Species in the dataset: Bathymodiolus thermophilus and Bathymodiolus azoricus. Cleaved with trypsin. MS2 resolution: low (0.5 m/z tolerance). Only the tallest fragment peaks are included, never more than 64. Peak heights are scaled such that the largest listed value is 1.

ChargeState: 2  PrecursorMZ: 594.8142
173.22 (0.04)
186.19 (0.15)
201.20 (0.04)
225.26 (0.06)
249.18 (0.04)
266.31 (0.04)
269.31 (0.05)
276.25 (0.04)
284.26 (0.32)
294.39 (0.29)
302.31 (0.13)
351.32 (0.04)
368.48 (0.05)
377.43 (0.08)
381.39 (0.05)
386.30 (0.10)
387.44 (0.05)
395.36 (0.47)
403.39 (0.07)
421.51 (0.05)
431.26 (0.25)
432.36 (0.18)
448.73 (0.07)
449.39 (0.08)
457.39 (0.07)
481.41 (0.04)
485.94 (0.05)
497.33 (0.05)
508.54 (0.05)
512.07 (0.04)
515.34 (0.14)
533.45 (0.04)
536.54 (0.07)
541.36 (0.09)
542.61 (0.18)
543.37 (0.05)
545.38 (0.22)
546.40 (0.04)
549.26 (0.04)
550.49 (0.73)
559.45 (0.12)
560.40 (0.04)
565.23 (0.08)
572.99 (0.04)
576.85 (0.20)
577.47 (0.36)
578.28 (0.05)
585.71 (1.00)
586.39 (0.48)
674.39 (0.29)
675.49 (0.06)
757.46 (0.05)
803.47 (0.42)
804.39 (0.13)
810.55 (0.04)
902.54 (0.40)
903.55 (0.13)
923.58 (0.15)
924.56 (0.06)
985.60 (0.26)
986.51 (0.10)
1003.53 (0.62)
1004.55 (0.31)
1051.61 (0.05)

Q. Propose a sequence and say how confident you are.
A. GKTVEEIRGEA
Assignment confidence: confident

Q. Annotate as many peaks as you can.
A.
mz,ion
585.71,p-H2O++
550.49,b(10)++
1003.53,y(9)
803.47,y(7)
902.54,y(8)
1004.55,y(9) isotope
674.39,y(6)
985.60,y(9)-H2O
545.38,y(5)
186.19,b(2)
515.34,b(5)
903.55,y(8) isotope
804.39,y(7) isotope
386.30,b(4)
675.49,y(6) isotope
269.31,b(3)-H2O
757.46,b(7)
497.33,b(5)-H2O
201.20,y(2)-H2O
546.40,y(5) isotope
276.25,y(3)

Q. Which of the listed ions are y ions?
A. y3, y5, y6, y7, y8 and y9.

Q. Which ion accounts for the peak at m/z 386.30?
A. The ion observed at m/z 386.30 is b(4). It represents the first 4 residues (GKTV), charge 1+.

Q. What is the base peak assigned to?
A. The ion p-H2O++ accounts for m/z 585.71: the whole peptide after loss of water.

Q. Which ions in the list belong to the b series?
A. b2, b4, b5, b7 and b10.